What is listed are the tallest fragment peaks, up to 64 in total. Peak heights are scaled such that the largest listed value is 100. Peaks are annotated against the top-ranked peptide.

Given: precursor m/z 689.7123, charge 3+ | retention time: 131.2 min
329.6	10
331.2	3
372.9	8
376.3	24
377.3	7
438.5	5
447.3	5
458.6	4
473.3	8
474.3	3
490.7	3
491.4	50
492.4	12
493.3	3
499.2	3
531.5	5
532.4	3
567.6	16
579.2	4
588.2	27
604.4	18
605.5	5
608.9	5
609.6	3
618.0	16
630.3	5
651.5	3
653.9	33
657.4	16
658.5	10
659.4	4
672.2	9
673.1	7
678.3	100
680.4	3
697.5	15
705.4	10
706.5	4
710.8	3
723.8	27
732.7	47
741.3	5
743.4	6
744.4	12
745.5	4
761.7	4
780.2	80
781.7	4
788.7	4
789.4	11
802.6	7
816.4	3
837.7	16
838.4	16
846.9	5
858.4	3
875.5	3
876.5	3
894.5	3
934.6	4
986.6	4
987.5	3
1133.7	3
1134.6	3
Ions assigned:
376.3,y1
491.4,y2
604.4,y3
705.4,y4
934.6,y6
331.2,b1
499.2,b3
630.3,b4
743.4,b5
858.4,b6
986.6,b7
1133.7,b8
567.6,b8++
618.0,b9++
732.7,b11++
789.4,b12++
473.3,y2-H2O
653.9,y9-H2O++
780.2,b12-H2O++
837.7,b13-H2O++
377.3,y1 iso1
492.4,y2 iso1
706.5,y4 iso1
987.5,b7 iso1
Interpretation: (tmt)-TPAMIN(deam)QFTQTLDK(tmt), 0.90
Chemical formula: C86[13C]8H153N19[15N]2O28S | Monoisotopic mass: 2066.1124 Da | Mass error: +1.3 ppm | Share of listed intensity explained: 51% | Cleavages seen: 12 of 13 | Protein match: 60S ribosomal protein L7a (PAPYR_7921, Q3SAE0) | Protein positions: 76-89 | Organism: Paratrimastix pyriformis | Precursor neutral mass: 2066.115 Da | Order taken from the database: P2-A3

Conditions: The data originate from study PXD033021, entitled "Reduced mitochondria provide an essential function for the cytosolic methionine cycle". Species of origin: Paratrimastix pyriformis. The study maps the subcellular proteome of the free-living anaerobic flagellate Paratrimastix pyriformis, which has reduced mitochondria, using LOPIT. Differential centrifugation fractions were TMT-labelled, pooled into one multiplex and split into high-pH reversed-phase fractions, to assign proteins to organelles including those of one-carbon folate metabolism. Recorded for this sample: material: cells; tmt channels: differential centrifugation subcellular fractions (LOPIT). The digestion used trypsin. Precursors were fragmented using CID; instrument: Orbitrap Fusion. Fragment m/z values are accurate only to about 0.5.